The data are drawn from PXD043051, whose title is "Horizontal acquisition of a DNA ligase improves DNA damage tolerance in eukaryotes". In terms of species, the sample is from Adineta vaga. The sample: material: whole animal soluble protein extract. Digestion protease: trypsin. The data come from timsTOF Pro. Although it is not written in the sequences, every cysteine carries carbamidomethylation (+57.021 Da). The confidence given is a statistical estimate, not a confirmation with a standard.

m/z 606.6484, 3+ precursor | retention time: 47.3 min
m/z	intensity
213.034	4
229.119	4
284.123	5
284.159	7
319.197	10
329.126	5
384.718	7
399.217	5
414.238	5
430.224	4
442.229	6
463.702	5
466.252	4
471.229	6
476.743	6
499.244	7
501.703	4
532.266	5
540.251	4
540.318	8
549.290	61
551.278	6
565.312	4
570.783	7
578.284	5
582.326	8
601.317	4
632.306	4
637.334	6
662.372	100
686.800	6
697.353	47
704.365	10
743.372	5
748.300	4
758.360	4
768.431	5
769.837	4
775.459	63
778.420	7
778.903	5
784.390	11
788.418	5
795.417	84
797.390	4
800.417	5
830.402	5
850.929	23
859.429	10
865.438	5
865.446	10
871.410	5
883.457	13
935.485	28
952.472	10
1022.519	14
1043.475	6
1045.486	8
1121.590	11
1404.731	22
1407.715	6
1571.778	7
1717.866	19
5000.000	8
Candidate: VEGKPADVSCLLTETAK, 0.99
PTMs: only the fixed ones; Formula: C77H132N20O28S; Monoisotopic mass: 1816.9241 Da; Mass error: -0.4 ppm; Matched intensity: 64%; Bond coverage: 10 of 16; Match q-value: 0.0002; Observed mass: 1816.923 Da; Order not shown by the fragments: V1-E2, G3-K4, P5-A6, T13-E14, T15-K17
Labelled peaks:
| m/z | ion |
|---|---|
| 319.20 | y3 |
| 549.29 | y5 |
| 662.37 | y6 |
| 775.46 | y7 |
| 935.49 | y8 |
| 1022.52 | y9 |
| 1121.59 | y10 |
| 795.42 | y15 2+ |
| 229.12 | b2 |
| 414.24 | b4 |
| 582.33 | b6 |
| 697.35 | b7 |
| 883.46 | b9 |
| 442.23 | b9 2+ |
| 1043.48 | b10 |
| 430.22 | y4-H2O |
| 532.27 | y5-NH3 |
| 850.93 | y16-H2O 2+ |
| 778.42 | b8-H2O |
| 865.44 | b9-H2O |
| 284.12 | int(PAD) |